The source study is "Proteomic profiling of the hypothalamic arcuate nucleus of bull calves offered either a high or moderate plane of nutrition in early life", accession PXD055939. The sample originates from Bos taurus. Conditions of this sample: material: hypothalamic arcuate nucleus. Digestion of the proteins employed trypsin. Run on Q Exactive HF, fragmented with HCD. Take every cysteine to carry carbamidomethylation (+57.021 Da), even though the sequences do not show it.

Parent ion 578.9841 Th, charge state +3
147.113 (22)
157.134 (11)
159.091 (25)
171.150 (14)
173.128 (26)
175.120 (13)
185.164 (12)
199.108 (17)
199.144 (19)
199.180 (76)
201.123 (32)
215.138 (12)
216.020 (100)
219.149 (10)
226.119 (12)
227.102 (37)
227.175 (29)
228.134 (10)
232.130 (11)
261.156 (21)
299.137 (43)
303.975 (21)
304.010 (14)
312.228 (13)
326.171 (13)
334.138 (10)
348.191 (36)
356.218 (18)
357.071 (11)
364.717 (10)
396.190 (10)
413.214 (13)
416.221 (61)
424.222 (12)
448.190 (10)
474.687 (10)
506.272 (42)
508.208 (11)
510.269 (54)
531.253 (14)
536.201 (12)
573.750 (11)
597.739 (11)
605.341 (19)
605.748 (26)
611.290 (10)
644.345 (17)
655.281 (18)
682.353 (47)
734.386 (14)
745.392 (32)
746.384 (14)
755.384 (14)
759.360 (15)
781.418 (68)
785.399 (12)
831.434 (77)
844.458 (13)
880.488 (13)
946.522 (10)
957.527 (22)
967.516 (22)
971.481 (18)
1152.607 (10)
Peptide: IIEINGQSVVATPHEK (prob. 99%)
PTMs: none
Molecular formula: C76H127N21O25
Theoretical neutral mass: 1733.9312 Da
Intensity explained: 26%
Bond coverage: 10 of 15
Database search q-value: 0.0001
Source protein: Amyloid beta protein binding family A member 1 (APBA1, F1MYC3)
Protein positions: 786-801
Organism: Bos taurus
Neutral mass: 1733.930 Da
Order not shown by the fragments: I4-N5, G6-Q7, A11-T12, H14-E15
Fragment assignments:
ion	m/z
a(2)	199.180
y(7)	781.418
y(4)	510.269
y(6)	682.353
b(2)	227.175
y(1)	147.113
y(9)	967.516
b(3)	356.218
y(8)	880.488
y(3)	413.214
y(11)	1152.607
y(3)-NH3	396.190